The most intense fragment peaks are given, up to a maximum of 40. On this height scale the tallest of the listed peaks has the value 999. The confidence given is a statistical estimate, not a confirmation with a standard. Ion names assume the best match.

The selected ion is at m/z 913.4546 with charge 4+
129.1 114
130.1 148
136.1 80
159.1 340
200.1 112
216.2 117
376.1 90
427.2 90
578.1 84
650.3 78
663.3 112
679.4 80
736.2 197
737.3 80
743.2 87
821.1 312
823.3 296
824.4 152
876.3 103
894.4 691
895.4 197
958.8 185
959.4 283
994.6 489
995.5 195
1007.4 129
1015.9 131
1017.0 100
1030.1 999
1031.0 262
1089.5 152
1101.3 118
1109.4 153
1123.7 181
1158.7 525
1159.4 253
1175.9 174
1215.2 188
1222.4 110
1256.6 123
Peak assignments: 376.1 y3 +QTK, 578.1 y5 +SD, 679.4 y6 +T, 736.2 y7 +G, 823.3 y8 +S, 894.4 y9 +A, 1007.4 y10 +I, 1222.4 y12 +TN, 650.3 b11++, 821.1 b14++ +TLQ, 959.4 b16++ +FE, 994.6 b17++ +A, 663.3 b17+++, 1030.1 b18++ +A, 1158.7 b20++ +WA, 1215.2 b21++ +L, 129.1 y1-H2O, 130.1 y1-NH3, 1256.6 b22-H2O++, 159.1 imm. W, 737.3 y7 isotope, 824.4 y8 isotope, 895.4 y9 isotope
Candidate sequences:
* LVEFLSRHDNSTLQFEAAWALTNIASGTSDQTK - very likely, 90%
Modified residues: none | Monoisotopic mass: 3649.8013 Da | Error: -3.3 ppm | Cleavages seen: 14 of 32 | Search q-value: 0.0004 | Observed mass: 3649.789 Da | Order not shown by the fragments: L1-S11, T12-Q14, F15-E16, W19-A20, T22-N23, S29-D30, Q31-K33

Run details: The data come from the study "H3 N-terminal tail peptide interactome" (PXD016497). Origin (species): Xenopus laevis. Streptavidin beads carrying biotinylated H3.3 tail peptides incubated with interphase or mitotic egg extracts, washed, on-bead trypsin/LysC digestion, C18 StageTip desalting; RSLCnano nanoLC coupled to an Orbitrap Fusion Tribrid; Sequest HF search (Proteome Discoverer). Sample details: material: egg extract; extract: biotinylated H3.3 N-terminal tail peptide pull-down, streptavidin beads. Enzymatic digestion was performed using trypsin. These are HCD spectra. Fragment masses are of low resolution, good to about 0.5 m/z.